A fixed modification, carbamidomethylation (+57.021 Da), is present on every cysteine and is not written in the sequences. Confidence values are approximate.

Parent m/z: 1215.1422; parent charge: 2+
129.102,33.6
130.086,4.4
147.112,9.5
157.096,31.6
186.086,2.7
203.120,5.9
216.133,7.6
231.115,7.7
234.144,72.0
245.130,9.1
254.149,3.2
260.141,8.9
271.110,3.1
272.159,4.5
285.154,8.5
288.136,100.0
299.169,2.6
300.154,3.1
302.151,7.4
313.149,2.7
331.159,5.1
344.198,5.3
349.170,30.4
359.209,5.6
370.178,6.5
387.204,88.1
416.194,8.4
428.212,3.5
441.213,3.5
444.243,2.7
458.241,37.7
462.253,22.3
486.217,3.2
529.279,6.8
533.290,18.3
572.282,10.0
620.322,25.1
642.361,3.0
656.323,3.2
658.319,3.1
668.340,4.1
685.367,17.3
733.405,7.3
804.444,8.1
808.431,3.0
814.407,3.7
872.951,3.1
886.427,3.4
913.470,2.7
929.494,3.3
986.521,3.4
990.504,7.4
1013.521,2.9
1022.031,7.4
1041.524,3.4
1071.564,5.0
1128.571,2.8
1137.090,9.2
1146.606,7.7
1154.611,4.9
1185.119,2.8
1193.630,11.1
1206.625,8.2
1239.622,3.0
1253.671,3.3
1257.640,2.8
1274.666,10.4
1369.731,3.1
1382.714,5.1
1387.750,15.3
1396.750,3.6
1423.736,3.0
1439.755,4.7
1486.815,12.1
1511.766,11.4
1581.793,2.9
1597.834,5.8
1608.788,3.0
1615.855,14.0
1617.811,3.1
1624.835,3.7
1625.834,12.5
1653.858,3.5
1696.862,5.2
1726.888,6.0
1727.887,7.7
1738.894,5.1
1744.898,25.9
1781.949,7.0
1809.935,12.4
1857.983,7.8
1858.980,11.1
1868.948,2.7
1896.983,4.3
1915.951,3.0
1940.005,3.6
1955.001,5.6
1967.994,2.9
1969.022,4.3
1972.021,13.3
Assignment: [Carbamyl]-IMVANIEEVLQRGEALSALDSK
Match confidence: high
Mods: carbamylation on the N-terminus
Calculated mass: 2428.2632 Da
Error: +2.7 ppm
Share of listed intensity explained: 86%
Bond coverage: 20 of 21
Protein match: Vesicle-trafficking protein SEC22b (SEC22B, O75396)
Protein positions: 148-169
Organism: Homo sapiens
Neutral mass: 2428.270 Da
Fragment assignments:
  129.102 a1
  130.086 y1-NH3
  147.112 y1
  157.096 b1
  186.086 int AN
  203.120 int MV-CO
  216.133 y2-H2O
  231.115 int MV
  234.144 y2
  254.149 int ALS-H2O
  260.141 a2
  272.159 int ALS
  285.154 int VAN
  288.136 b2
  299.169 int ANI
  300.154 int ALD
  302.151 int MVA
  331.159 y3-H2O
  349.170 y3
  359.209 a3
  387.204 b3
  416.194 int MVAN
  428.212 int ANIE
  444.243 y4-H2O
  458.241 b4
  462.253 y4
  486.217 int NIEE
  533.290 y5
  572.282 b5
  620.322 y6
  668.340 b6-NH3
  685.367 b6
  733.405 y7
  804.444 y8
  808.431 y15++
  814.407 b7
  872.951 y16++
  929.494 y17++
  986.521 y18++
  990.504 y10
  1013.521 y19-NH3++
  1022.031 y19++
  1071.564 y20++
  1128.571 y21-NH3++
  1137.090 y21++
  1146.606 y11
  1206.625 p-NH3++
  1257.640 y12-NH3
  1274.666 y12
  1369.731 y13-H2O
  1387.750 y13
  1439.755 b12
  1486.815 y14
  1597.834 y15-H2O
  1608.788 b14-NH3
  1615.855 y15
  1625.834 b14
  1696.862 b15
  1726.888 y16-H2O
  1727.887 y16-NH3
  1744.898 y16
  1781.949 a16
  1809.935 b16
  1857.983 y17
  1858.980 y17 13C
  1896.983 b17
  1955.001 y18-NH3
  1972.021 y18

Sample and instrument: Organism: Homo sapiens. Conditions of this sample: clinical group: histologically normal; time: fetal; material: testis; extract: basic reversed-phase peptide fractionation; method: basic reversed-phase fractionation, LTQ Orbitrap Elite; fraction: 17. Cleaved with trypsin. The experiment used HCD for fragmentation.